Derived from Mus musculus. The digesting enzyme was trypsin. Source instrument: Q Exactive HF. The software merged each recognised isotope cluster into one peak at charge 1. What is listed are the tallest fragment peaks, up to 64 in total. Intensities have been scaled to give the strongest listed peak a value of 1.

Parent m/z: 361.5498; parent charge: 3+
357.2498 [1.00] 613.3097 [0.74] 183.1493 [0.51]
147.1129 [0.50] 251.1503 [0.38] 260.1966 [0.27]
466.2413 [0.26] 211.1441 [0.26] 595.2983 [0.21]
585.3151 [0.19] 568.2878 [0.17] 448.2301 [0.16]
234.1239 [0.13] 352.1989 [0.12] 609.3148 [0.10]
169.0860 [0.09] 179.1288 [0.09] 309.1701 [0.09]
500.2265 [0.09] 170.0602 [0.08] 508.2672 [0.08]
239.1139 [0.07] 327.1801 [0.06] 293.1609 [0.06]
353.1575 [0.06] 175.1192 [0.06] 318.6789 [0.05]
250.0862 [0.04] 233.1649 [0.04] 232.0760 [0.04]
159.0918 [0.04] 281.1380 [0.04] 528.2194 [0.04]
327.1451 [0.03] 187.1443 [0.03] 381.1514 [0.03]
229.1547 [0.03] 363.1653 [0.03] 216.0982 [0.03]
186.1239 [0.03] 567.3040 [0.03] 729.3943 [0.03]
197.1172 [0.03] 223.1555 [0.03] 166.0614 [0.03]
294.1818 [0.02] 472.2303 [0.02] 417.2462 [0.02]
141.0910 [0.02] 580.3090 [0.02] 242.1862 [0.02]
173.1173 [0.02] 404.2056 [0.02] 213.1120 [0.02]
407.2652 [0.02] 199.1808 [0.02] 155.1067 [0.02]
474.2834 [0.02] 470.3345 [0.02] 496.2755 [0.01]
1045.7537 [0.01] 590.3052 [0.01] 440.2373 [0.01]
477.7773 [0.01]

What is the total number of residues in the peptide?
Residue count: 9.

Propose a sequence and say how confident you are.
LHTNFLPLK (prob. 99%)

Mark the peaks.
{"y3": 357.25, "b5": 613.31, "int LP-CO": 183.15, "y1": 147.11, "b2": 251.15, "y2": 260.20, "b4": 466.24, "int LP": 211.14, "b5-H2O": 595.30, "a5": 585.32, "b4-H2O": 448.23, "b3": 352.20, "y3++": 179.13, "int HTNF": 500.23, "int HT": 239.11, "int HTN": 353.16, "int TNF": 363.17, "int TN": 216.10, "a2": 223.16, "y2-H2O": 242.19, "y4": 470.33}

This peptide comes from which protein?
GTP-binding protein 10 (Gtpbp10, Q8K013), residues 127 to 135.

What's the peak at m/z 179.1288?
That peak, m/z 179.1288, is y3++: the last 3 residues (PLK), charge 2+.

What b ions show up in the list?
b2, b3, b4 and b5.